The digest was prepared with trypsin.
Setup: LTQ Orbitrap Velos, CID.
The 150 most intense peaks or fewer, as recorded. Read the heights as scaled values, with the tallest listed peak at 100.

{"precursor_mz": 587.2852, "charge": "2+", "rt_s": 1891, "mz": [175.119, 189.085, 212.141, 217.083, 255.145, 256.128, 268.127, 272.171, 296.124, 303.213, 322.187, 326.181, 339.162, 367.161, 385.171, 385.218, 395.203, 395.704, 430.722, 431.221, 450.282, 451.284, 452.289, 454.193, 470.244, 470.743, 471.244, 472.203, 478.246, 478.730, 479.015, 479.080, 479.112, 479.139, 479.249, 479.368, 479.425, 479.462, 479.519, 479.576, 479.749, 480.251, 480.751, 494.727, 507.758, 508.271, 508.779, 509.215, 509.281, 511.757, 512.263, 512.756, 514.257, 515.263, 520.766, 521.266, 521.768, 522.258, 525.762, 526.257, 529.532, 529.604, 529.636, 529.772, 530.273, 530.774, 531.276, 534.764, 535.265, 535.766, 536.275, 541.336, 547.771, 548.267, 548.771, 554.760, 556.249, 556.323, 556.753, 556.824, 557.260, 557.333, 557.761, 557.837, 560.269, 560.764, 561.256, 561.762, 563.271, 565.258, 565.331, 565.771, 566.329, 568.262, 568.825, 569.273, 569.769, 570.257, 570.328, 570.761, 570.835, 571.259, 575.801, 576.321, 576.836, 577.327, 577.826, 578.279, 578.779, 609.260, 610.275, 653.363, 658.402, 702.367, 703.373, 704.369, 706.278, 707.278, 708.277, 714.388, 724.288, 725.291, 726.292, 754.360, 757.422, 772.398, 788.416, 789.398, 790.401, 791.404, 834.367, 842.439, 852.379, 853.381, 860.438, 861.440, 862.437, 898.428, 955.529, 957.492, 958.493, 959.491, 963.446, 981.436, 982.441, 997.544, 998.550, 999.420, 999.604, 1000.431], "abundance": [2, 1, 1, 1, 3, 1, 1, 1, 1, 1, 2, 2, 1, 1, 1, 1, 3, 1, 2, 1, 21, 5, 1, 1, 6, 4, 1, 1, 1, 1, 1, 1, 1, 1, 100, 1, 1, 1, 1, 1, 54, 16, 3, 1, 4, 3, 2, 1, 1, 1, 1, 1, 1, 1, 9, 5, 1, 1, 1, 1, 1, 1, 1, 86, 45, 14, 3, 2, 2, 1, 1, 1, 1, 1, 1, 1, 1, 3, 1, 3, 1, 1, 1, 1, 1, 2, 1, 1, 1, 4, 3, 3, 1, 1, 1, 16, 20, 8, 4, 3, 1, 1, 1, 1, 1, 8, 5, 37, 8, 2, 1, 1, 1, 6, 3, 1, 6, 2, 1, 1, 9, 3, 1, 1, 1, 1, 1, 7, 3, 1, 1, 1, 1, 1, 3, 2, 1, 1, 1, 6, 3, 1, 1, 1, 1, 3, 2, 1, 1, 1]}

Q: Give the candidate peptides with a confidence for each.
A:
- DTPASHDKFR [99%]

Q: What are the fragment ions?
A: y1 at 175.119, a2 at 189.085, b2 at 217.083, int. PAS at 256.128, b3-H2O at 296.124, y2 at 322.187, b4-H2O at 367.161, b4 at 385.171, y6(2+) at 395.203, y6(2+)+i at 395.704, y7(2+) at 430.722, y7(2+)+i at 431.221, y3 at 450.282, y3+i at 451.284, y3+2i at 452.289, b5-H2O at 454.193, y8-H2O(2+) at 470.244, y8-H2O(2+)+i at 470.743, y8-H2O(2+)+2i at 471.244, b5 at 472.203, y8(2+) at 479.249, y9-H2O(2+) at 520.766, y9-H2O(2+)+i at 521.266, y9-H2O(2+)+2i at 521.768, y9(2+) at 529.772, y9(2+)+i at 530.273, y9(2+)+2i at 530.774, y9(2+)+3i at 531.276, p-H2O(2+) at 578.279, p-H2O(2+)+i at 578.779, b6 at 609.260, y5 at 702.367, y5+i at 703.373, b7-H2O at 706.278, b7-H2O+i at 707.278, b7-H2O+2i at 708.277, b7 at 724.288, b7+i at 725.291, b7+2i at 726.292, y6 at 789.398, y6+i at 790.401, y6+2i at 791.404, b8-H2O at 834.367, b8 at 852.379, b8+i at 853.381, y7 at 860.438, y7+i at 861.440, y7+2i at 862.437, y8 at 957.492, y8+i at 958.493, y8+2i at 959.491, b9-H2O at 981.436, b9-H2O+i at 982.441

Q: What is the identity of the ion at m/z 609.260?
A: What appears at m/z 609.260 is b6, namely the first 6 residues (DTPASH), charge 1+.

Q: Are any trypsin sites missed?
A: Missed cleavages: 1; C-terminal to K8.

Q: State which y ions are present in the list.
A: y1, y2, y3, y5, y6, y7, y8 and y9.

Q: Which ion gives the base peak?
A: The signal at m/z 479.249 corresponds to y8(2+), namely the last 8 residues (PASHDKFR), charge 2+.